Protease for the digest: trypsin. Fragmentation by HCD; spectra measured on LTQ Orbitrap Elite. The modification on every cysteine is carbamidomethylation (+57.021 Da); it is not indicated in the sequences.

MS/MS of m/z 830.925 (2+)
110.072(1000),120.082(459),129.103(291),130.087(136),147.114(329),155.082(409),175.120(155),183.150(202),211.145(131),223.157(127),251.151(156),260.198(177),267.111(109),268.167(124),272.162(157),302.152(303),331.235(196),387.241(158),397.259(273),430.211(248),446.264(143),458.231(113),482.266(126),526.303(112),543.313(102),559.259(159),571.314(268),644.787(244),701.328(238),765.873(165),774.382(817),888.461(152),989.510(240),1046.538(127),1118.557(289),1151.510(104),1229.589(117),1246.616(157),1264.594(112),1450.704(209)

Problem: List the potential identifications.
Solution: IPGFQETTNFEHIK [99%]

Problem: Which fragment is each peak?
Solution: 110.072 -> H immonium, 120.082 -> F immonium, 129.103 -> y1-H2O, 130.087 -> y1-NH3, 147.114 -> y1, 155.082 -> internal PG, 183.150 -> a2, 211.145 -> b2, 223.157 -> internal HI-CO, 251.151 -> internal HI, 260.198 -> y2, 267.111 -> internal EH, 268.167 -> b3, 302.152 -> internal PGF, 397.259 -> y3, 430.211 -> internal PGFQ, 526.303 -> y4, 701.328 -> b12++, 765.873 -> y13-NH3++, 774.382 -> y13++, 888.461 -> y7, 989.510 -> y8, 1118.557 -> y9, 1229.589 -> y10-NH3, 1246.616 -> y10, 1264.594 -> b11, 1450.704 -> y12

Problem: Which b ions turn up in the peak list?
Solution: b2, b3, b11 and b12.

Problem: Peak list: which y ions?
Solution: y1, y2, y3, y4, y7, y8, y9, y10, y12 and y13.

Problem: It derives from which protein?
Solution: Glutathione S-transferase omega-like 2 (ECM4, A0A1D8PS56), residues 291 to 304.

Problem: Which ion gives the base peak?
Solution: m/z 110.072 corresponds to H immonium, i.e. the immonium ion of histidine.